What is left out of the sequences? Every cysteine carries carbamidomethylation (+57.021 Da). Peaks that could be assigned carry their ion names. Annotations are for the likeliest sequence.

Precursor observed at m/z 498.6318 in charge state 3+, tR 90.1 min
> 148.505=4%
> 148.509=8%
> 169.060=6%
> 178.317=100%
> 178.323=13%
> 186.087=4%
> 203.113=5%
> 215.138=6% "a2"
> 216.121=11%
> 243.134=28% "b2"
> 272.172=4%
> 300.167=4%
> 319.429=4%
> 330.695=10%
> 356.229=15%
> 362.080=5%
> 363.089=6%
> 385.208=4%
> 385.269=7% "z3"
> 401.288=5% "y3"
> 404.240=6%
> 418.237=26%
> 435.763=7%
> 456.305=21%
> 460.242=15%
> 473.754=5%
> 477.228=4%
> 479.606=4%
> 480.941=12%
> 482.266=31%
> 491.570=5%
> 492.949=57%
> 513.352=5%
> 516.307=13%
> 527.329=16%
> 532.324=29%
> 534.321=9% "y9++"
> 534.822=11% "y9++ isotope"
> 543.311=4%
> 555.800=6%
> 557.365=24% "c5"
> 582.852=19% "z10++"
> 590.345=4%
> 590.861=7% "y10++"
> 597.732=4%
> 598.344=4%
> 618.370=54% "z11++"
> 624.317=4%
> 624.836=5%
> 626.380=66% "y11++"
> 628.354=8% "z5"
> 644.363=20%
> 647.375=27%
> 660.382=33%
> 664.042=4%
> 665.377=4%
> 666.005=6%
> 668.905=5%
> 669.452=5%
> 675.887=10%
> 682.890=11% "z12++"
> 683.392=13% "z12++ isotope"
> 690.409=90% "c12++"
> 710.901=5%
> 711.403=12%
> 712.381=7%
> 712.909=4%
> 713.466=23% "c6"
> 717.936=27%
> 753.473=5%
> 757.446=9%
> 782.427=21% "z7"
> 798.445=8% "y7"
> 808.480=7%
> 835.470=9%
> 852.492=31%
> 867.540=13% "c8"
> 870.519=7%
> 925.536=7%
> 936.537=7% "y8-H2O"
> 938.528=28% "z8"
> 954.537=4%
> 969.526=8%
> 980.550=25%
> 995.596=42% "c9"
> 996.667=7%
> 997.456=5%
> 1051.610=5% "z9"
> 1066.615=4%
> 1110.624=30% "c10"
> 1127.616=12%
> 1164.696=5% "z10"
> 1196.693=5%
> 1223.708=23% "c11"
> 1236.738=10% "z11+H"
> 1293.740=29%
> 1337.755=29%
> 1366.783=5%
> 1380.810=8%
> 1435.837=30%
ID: IEALIRGPQDIRL
Conf.: 99%
Elemental formula: C66H116N20O19
Precursor error: +0.7 ppm
Intensity explained: 39%
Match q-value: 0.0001
Precursor neutral mass: 1492.874 Da

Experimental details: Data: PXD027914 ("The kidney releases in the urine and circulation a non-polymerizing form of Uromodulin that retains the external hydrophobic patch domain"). Experimental condition: organism: Homo sapiens; method: Orbitrap Fusion Lumos, trypsin digest, EThcD. Digestion: trypsin. Spectra were acquired by EThcD fragmentation.